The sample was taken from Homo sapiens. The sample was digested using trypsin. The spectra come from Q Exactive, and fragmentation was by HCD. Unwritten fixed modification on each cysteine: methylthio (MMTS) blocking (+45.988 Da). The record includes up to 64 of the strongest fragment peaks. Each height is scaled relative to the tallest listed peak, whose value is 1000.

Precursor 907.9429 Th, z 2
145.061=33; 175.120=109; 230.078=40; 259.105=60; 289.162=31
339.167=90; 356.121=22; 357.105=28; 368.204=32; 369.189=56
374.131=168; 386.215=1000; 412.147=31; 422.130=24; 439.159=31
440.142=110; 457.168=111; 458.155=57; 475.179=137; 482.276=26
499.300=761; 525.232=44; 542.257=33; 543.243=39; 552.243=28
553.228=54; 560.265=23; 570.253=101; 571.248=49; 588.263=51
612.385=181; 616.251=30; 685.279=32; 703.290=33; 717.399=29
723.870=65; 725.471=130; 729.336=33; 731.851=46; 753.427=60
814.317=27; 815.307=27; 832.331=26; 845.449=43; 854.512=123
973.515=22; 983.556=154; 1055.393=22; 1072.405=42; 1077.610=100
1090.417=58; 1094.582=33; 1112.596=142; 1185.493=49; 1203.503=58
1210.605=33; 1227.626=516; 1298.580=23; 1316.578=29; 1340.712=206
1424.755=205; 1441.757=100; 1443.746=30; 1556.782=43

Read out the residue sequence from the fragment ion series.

Precursor neutral mass is 1813.871 Da (m/z 907.9429, charge state 2+).

y fragments, read from the C-terminus, starting with one water and one proton (19.018):
y1 175.120: +156.102 = R
y2 289.162: +114.042 = N
y3 386.215: +97.053 = P
y4 499.300: +113.085 = L/I
y5 612.385: +113.085 = L/I
y6 725.471: +113.086 = L/I
y7 854.512: +129.041 = E
y8 983.556: +129.044 = E
y9 1112.596: +129.040 = E
y10 1227.626: +115.030 = D
y11 1340.712: +113.086 = L/I
y12 1441.757: +101.045 = T
y13 1556.782: +115.025 = D
Whole peptide (MH+) minus the last y ion: 258.10 = a gap consistent with E + E

b ions in order from the N-terminus, measured from a proton (1.007):
b2 145.061: +144.054 = a mass that would fit G + S
b3 259.105: +114.044 = N
b4 374.131: +115.026 = D
b5 475.179: +101.048 = T
b6 588.263: +113.084 = L/I
b7 703.290: +115.027 = D
b8 832.331: +129.041 = E
b10 1090.417: +258.086 = a gap consistent with E + E
b11 1203.503: +113.086 = L/I
b12 1316.578: +113.075 = L/I

The steps fix {144.054}NDTLDEEELLLPNR, where a mass stands for residues that they leave open. Mass does not tell L from I, so L stands for either.

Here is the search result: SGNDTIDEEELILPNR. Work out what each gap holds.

SG accounts for the 144.054 gap (calc. 144.053).
Total: 1813.869 Da calculated, 1813.871 Da from the precursor.

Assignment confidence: very strong
Peak identities: 145.061 [b(2)]; 175.120 [y(1)]; 230.078 [int ND]; 259.105 [b(3)]; 289.162 [y(2)]; 356.121 [b(4)-H2O]; 357.105 [b(4)-NH3]; 368.204 [y(3)-H2O]; 369.189 [y(3)-NH3]; 374.131 [b(4)]; 386.215 [y(3)]; 457.168 [b(5)-H2O]; 458.155 [b(5)-NH3]; 475.179 [b(5)]; 482.276 [y(4)-NH3]; 499.300 [y(4)]; 560.265 [a(6)]; 570.253 [b(6)-H2O]; 588.263 [b(6)]; 612.385 [y(5)]; 685.279 [b(7)-H2O]; 703.290 [b(7)]; 725.471 [y(6)]; 814.317 [b(8)-H2O]; 815.307 [b(8)-NH3]; 832.331 [b(8)]; 854.512 [y(7)]; 983.556 [y(8)]; 1072.405 [b(10)-H2O]; 1090.417 [b(10)]; 1094.582 [y(9)-H2O]; 1112.596 [y(9)]; 1185.493 [b(11)-H2O]; 1203.503 [b(11)]; 1210.605 [y(10)-NH3]; 1227.626 [y(10)]; 1298.580 [b(12)-H2O]; 1316.578 [b(12)]; 1340.712 [y(11)]; 1441.757 [y(12)]; 1556.782 [y(13)]